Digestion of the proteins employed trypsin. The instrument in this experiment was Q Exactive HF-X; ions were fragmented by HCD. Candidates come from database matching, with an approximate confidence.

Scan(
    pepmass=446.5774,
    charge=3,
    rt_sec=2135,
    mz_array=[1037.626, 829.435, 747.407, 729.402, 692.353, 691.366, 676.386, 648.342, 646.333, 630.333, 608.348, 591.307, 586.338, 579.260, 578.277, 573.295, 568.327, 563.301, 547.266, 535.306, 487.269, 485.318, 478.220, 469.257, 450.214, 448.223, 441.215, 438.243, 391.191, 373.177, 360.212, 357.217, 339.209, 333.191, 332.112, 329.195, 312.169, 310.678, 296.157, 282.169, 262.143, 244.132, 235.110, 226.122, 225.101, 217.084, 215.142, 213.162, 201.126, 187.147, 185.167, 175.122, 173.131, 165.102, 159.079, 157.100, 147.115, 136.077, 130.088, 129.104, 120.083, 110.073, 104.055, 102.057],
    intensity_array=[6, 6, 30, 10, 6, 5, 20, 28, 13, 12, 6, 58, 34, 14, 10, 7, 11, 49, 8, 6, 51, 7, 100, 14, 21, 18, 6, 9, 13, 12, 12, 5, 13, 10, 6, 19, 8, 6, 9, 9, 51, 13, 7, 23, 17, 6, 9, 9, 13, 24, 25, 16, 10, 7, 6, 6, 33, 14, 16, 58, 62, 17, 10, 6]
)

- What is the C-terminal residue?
  The residue is lysine (K).

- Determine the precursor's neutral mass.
  1336.710 Da [(m/z − 1.00728) × 3].

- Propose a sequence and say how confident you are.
  FDKTVGVISEDK
P(correct): 99%

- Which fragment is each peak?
  102.057,immonium E
120.083,immonium F
129.104,y1-H2O
130.088,y1-NH3
147.115,y1
157.100,internal-VG
173.131,internal-TV-CO
185.167,internal-VI-CO
201.126,internal-TV
213.162,internal-VI
217.084,internal-SE
235.110,a2
244.132,y2-H2O
262.143,y2
296.157,b5²⁺
332.112,internal-SED
357.217,internal-TVGV
373.177,y3-H2O
391.191,b3
478.220,y4
573.295,b5-H2O
591.307,b5
630.333,b6-H2O
648.342,b6
729.402,b7-H2O
747.407,b7
829.435,y8-NH3

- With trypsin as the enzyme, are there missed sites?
  Number missed: 1, directly after K3.

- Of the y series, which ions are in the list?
  y1, y2 and y4.